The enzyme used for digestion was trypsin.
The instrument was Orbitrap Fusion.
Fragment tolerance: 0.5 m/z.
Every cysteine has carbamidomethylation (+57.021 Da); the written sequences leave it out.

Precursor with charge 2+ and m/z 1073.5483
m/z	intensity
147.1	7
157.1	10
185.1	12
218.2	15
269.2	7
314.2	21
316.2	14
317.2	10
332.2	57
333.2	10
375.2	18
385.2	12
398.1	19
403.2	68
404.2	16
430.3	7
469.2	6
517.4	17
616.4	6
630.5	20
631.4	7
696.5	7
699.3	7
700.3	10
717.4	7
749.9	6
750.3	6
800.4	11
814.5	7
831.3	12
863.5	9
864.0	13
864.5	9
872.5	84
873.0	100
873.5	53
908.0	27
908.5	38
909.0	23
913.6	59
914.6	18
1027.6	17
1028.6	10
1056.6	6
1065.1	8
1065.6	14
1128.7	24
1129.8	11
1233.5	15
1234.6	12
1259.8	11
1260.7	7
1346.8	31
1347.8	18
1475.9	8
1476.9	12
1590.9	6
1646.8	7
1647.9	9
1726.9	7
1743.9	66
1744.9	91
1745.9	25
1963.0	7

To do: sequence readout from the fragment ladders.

Neutral mass 2145.082 Da (precursor m/z 1073.5483, 2+).

With water plus a proton (19.018) as the starting point, the y ladder from the C-terminus reads:
y1 147.1: +128.1 = K/Q
y2 218.2: +71.1 = A
y3 317.2: +99.0 = V
y4 430.3: +113.1 = L/I
y5 517.4: +87.1 = S
y6 630.5: +113.1 = L/I
y? 913.6: +283.1 = a gap that fits P + W (order open)
y? 1027.6: +114.0 = N
y? 1128.7: +101.1 = T
y? 1259.8: +131.1 = M
y? 1346.8: +87.0 = S
y? 1475.9: +129.1 = E
y? 1646.8: +170.9 = a gap that fits G + N (order open)
y? 1743.9: +97.1 = P
Final y -> MH+: 402.2 = an unassigned stretch

b series, N-terminal end first, starting from the mass of a proton (1.007):
b2 185.1: +184.1 = a gap that fits A + L/I, or P + S (order open)
b3 332.2: +147.1 = F
b4 403.2: +71.0 = A
b? 800.4: +397.2 = an unassigned stretch
b? 1233.5: +433.1 = an unassigned stretch

The steps fix [184.1]FAP[170.9]ESMTN[283.1]LSLVA(K/Q), where a mass stands for residues that they leave open. Read L as L or I.

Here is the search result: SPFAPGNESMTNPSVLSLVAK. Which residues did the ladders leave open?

184.1 = SP (calculated 184.085)
170.9 = GN (calculated 171.064)
283.1 = PSV (calculated 283.153)
The peptide's calculated mass is 2145.078 Da.

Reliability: secure
Identified fragments:
147.1	y1
157.1	a2
185.1	b2
218.2	y2
314.2	b3-H2O
317.2	y3
332.2	b3
375.2	a4
385.2	b4-H2O
403.2	b4
404.2	b4+i
430.3	y4
517.4	y5
630.5	y6
631.4	y6+i
800.4	b8
863.5	y17-H2O²⁺
872.5	y17²⁺
908.0	y18²⁺
913.6	y9
914.6	y9+i
1027.6	y10
1028.6	y10+i
1128.7	y11
1129.8	y11+i
1233.5	b12
1234.6	b12+i
1259.8	y12
1260.7	y12+i
1346.8	y13
1347.8	y13+i
1475.9	y14
1646.8	y16
1647.9	y16+i
1726.9	y17-NH3
1743.9	y17